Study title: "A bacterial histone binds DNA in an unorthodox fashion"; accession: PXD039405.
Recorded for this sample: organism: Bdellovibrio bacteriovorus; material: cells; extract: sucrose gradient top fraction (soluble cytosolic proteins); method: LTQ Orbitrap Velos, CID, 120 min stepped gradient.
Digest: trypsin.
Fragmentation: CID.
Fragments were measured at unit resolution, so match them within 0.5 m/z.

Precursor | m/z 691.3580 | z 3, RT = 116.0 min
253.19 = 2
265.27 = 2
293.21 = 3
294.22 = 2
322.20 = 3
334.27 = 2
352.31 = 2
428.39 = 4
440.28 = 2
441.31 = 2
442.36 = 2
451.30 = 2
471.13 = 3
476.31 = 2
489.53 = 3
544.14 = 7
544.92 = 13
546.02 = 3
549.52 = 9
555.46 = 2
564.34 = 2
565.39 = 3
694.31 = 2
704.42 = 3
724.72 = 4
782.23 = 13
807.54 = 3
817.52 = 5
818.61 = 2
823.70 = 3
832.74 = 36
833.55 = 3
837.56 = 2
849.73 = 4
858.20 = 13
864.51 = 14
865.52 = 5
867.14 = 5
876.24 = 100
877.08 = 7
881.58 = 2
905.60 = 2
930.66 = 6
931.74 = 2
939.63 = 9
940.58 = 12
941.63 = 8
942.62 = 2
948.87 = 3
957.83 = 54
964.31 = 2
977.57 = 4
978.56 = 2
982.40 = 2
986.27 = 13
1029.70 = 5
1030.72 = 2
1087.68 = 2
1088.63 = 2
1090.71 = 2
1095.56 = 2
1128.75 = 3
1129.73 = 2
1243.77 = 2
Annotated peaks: {"322.20": "b_3", "428.39": "y_4", "489.53": "y_9++", "549.52": "y_15-H2O+++", "565.39": "y_5", "694.31": "y_6", "724.72": "y_13++", "782.23": "y_14++", "807.54": "y_7", "832.74": "y_15++", "864.51": "y_8", "865.52": "y_8 isotope", "876.24": "y_16++", "957.83": "y_17++", "977.57": "y_9", "978.56": "y_9 isotope", "982.40": "b_9", "986.27": "y_18++", "1090.71": "y_10", "1095.56": "b_10"}
Assignment: TGYSTDEEVLLGLEHPIAK (confidence 0.99)
Mods: none
Theoretical neutral mass: 2071.0474 Da
Precursor mass error: +2.3 ppm
Share of listed intensity explained: 63%
Bond coverage: 13 of 18
Source protein: DNA polymerase I (polA, Q6MPP6)
Residues: 547-565
Species: Bdellovibrio bacteriovorus
Measured neutral mass: 2071.052 Da